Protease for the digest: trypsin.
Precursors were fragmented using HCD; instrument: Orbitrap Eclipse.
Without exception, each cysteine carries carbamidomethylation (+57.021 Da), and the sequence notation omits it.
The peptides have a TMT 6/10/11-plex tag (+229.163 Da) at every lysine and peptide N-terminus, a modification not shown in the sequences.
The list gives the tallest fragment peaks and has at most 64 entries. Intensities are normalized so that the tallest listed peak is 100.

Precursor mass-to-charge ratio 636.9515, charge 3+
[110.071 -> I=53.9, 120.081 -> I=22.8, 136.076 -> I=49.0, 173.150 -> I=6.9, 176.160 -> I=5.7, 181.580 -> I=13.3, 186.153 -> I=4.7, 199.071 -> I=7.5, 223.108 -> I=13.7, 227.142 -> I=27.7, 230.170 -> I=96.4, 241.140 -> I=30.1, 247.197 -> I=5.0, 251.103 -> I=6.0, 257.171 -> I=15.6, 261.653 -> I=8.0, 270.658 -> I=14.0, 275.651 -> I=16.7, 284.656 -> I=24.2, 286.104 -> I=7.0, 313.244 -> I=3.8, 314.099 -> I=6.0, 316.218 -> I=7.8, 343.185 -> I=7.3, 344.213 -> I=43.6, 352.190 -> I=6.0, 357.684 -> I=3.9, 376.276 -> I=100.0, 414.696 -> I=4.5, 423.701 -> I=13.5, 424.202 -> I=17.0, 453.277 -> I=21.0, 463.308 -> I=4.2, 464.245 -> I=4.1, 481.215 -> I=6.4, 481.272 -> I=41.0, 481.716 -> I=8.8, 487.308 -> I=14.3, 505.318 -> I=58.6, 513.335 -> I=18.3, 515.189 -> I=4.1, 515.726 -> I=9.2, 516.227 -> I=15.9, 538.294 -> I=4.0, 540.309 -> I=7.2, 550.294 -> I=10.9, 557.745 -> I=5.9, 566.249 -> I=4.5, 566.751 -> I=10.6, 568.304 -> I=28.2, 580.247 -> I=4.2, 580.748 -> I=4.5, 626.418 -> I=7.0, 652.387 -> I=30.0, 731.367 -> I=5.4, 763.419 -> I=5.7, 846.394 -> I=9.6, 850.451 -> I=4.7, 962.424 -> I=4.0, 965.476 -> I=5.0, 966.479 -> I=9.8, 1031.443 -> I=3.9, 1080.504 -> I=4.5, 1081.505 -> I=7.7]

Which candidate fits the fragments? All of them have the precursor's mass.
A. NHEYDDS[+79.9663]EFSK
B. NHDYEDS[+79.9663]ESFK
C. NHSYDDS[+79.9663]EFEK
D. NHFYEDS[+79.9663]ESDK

Final answer: C, NHSYDDS[+79.9663]EFEK. Matched b and y ions per candidate: 5 for A, 4 for B, 12 for C and 4 for D.

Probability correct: 99%
Peaks accounted for: 110.071 = immonium H, 120.081 = immonium F, 136.076 = immonium Y, 223.108 = internal SY-28, 230.170 = intact tag, 241.140 = b2^2, 251.103 = internal SY, 275.651 = b3-18^2, 284.656 = b3^2, 316.218 = a1, 344.213 = b1, 376.276 = y1, 414.696 = b5-18^2, 423.701 = b5^2, 453.277 = a2, 464.245 = b2-17, 481.215 = b6^2, 481.272 = b2, 487.308 = y2-18, 505.318 = y2, 515.726 = b7-98^2, 540.309 = a3, 550.294 = b3-18, 568.304 = b3, 580.247 = b8-98^2, 580.748 = b8-98^2 iso1, 652.387 = y3, 731.367 = b4, 763.419 = y4-18, 846.394 = b5, 850.451 = y5-98, 965.476 = y6-98, 1080.504 = y7-98